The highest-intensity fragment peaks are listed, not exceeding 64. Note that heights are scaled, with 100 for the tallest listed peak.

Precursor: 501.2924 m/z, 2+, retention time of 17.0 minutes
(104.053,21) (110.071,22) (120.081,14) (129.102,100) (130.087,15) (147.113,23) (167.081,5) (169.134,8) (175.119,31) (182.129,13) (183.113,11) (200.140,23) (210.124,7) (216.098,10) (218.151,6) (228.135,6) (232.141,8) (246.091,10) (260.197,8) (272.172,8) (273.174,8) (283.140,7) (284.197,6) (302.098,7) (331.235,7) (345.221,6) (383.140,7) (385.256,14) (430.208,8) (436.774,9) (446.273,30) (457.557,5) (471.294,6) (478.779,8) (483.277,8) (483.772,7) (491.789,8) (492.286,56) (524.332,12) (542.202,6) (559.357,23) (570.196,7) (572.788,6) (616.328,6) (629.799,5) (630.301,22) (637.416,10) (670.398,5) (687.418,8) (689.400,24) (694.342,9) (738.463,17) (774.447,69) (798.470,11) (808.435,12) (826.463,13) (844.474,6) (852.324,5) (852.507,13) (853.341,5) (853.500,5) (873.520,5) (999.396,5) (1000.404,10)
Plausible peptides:
1. QVSQITIGR (prob. 99%)
PTMs: none
Chemical formula: C42H76N14O14
Precursor mass error: +3.7 ppm
Share of listed intensity explained: 30%
From protein: DNA ligase (lig, Q6LYM1)
Observed mass: 1000.570 Da
Marked peaks:
175.119: y1+
200.140: a2+
210.124: b2-H2O+
228.135: b2+
232.141: y2+
446.273: y4+
492.286: precursor-H2O++
559.357: y5+
687.418: y6+
774.447: y7+
873.520: y8+

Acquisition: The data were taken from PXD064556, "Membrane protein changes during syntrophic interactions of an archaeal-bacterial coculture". Species listed for the study: Nitratidesulfovibrio vulgaris str. Hildenborough and Methanococcus maripaludis S2. Digestion enzyme: trypsin. Run on Orbitrap Exploris 480, fragmented with HCD.